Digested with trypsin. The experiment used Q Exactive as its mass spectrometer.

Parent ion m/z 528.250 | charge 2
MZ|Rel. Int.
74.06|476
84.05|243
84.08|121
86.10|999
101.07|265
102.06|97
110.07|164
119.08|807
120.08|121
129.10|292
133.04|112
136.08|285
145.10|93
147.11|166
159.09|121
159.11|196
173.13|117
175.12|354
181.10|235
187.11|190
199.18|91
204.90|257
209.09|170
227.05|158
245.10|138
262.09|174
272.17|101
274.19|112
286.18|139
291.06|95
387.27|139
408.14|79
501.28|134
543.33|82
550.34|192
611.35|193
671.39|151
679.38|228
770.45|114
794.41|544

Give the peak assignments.
175.12 [y1+ +R], 274.19 [y2+ +V], 387.27 [y3+ +L], 550.34 [y4+ +Y], 679.38 [y5+ +E], 794.41 [y6+ +D], 262.09 [b2+ +TC(+57.02)], 74.06 [a1+], 408.14 [int(DEY)], 84.05 [imm(E-H2O)], 86.10 [imm(L/I)], 102.06 [imm(E)], 133.04 [imm(C(cam))], 136.08 [imm(Y)]

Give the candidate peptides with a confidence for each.
TC(+57.02)DEYLVR
Confidence: 90%

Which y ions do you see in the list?
y1, y2, y3, y4, y5 and y6.

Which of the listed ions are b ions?
b2.

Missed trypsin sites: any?
Missed sites: 0.